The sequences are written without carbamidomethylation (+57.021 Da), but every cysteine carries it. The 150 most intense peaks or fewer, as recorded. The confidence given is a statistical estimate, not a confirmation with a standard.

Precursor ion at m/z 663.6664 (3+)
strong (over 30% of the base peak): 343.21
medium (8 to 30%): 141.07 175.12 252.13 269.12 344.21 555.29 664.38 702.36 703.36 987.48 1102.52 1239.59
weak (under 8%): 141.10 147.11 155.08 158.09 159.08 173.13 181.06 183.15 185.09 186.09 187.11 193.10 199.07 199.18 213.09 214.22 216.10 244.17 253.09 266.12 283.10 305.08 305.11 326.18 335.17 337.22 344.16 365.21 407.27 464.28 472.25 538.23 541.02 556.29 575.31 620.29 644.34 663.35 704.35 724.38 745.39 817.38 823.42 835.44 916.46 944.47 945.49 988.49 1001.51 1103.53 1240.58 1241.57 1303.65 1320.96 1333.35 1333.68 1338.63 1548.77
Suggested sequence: ASQGPPIVHDAVDFPDPAR
Confidence in the match: confident
Modifications: none
Elemental formula: C88H133N25O28
Theoretical neutral mass: 1987.9752 Da
Protein's organism: Sordaria macrospora
Observed mass: 1987.977 Da
Residues the ladder does not order: A1-S2, Q3-G4, P6-I7, P15-D16, P17-A18
Annotation: b(2)-H2O 141.07, GP internal 155.08, y(1)-NH3 158.09, b(2) 159.08, y(1) 175.12, PD-CO internal 185.09, QG internal 186.09, PD internal 213.09, SQ internal 216.10, GPP internal 252.13, HD internal 253.09, b(3)-H2O 269.12, y(3)-NH3 326.18, y(3) 343.21, b(4) 344.16, y(3) isotope 344.21, PPIV internal 407.27, y(5) 555.29, y(5) isotope 556.29, y(11)^2 620.29, y(6) 702.36, y(6) isotope 703.36, y(7) 817.38, y(15)^2 823.42, y(8) 916.46, y(9) 987.48, y(9) isotope 988.49, y(10) 1102.52, y(11) 1239.59, y(11) isotope 1240.58, y(12) 1338.63, y(14) 1548.77

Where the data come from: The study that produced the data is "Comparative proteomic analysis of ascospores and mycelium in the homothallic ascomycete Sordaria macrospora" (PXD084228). The origin of the sample is Sordaria macrospora. Sample conditions: genotype: wild type; medium: SWG medium. Proteins were subjected to digestion with trypsin. Spectra were acquired by HCD fragmentation; the instrument was Q Exactive HF.